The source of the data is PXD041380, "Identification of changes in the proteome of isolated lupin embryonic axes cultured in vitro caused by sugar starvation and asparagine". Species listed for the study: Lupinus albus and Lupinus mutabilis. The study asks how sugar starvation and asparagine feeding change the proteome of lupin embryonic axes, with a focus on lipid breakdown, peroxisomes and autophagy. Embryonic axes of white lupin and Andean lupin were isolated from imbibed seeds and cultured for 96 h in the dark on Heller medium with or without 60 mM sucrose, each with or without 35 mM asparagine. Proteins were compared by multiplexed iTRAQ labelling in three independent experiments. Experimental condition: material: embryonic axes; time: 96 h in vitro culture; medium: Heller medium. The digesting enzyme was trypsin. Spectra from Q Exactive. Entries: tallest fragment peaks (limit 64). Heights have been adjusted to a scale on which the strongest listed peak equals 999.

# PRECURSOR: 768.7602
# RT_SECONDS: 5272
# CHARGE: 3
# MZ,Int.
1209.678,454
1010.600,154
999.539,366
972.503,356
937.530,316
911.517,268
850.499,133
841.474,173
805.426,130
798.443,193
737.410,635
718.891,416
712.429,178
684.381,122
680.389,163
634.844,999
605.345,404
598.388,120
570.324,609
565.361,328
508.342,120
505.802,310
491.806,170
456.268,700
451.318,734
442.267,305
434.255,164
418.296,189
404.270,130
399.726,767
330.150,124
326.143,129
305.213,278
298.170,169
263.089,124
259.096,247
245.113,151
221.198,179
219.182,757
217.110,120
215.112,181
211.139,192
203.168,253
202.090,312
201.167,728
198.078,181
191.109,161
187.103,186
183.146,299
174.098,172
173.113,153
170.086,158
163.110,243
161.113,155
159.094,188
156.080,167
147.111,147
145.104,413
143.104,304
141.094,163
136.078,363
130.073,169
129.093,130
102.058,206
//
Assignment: (+304.21)-LGHADLVEEVSLGDGGK(+304.21), very high
Modified residues: an iTRAQ 8-plex tag on the N-terminus and an iTRAQ 8-plex tag on K17
Mass error: +0.2 ppm
Explained intensity: 40%
Bonds covered: 13 of 16
Stretches of unproven order: G2-D5
Fragment annotation:
  305.213 tag ion
  399.726 b5(2+)
  418.296 b1
  451.318 y1
  456.268 b6(2+)
  505.802 b7(2+)
  508.342 y2
  565.361 y3
  570.324 b8(2+)
  634.844 b9(2+)
  680.389 y4
  684.381 b10(2+)
  718.891 b11-H2O(2+)
  737.410 y5
  798.443 b5
  850.499 y6
  937.530 y7
  1010.600 b7